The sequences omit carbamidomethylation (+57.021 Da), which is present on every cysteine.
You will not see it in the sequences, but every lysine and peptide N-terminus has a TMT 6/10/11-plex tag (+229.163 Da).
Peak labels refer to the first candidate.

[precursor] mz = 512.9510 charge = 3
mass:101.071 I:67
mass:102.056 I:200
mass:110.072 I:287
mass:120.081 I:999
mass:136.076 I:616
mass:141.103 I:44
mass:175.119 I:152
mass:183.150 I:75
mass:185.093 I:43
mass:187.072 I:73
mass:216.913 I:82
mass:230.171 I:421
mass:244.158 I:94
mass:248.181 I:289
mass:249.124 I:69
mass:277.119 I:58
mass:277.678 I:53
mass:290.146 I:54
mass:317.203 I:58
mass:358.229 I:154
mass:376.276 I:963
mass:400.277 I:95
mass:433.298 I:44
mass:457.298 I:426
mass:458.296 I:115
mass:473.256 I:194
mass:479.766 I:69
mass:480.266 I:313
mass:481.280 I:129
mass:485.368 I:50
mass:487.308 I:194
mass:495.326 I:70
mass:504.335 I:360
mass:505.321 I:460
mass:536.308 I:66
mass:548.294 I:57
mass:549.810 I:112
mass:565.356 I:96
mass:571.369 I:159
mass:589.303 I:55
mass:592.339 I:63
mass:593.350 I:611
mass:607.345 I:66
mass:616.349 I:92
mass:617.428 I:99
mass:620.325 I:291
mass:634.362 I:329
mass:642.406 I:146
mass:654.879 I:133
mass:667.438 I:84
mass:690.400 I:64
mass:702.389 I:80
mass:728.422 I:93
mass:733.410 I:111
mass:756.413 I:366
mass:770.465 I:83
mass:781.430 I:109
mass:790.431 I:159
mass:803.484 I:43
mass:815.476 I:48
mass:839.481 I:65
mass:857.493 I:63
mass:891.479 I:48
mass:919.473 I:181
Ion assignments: 376.276 = y1, 505.321 = y2, 634.362 = y3, 781.430 = y4, 317.203 = b1, 480.266 = b2, 593.350 = b3, 756.413 = b4, 487.308 = y2-H2O, 244.158 = y2-H2O^2+, 616.349 = y3-H2O, 565.356 = a3, 728.422 = a4, 249.124 = int. FE-CO, 277.119 = int. FE, 102.056 = immonium E, 120.081 = immonium F, 136.076 = immonium Y, 230.171 = intact tag
Ranked matches: {"SYLYFEEK": "99%"}
Monoisotopic mass: 1535.8277 Da | Error: +2.2 ppm | Cleavages seen: 7 of 7 | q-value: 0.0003 | Source protein: ASH2 like histone lysine methyltransferase complex subunit (Ash2l, A0A0G2JT90) | Protein positions: 517-524 | Taxon: Rattus norvegicus | Neutral mass: 1535.831 Da | Order not shown by the fragments: none
Probable second peptide in the scan: NEFLGELQK (3+), giving 473.256 = b2, 504.335 = y2, 620.325 = b3, 733.410 = b4, 790.431 = b5, 803.484 = y5, 919.473 = b6

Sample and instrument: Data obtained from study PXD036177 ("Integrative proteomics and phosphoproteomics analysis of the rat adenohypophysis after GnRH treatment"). Sample: Rattus norvegicus. Enzyme used for proteolysis: trypsin. Fragmentation: HCD; instrument: Q Exactive HF.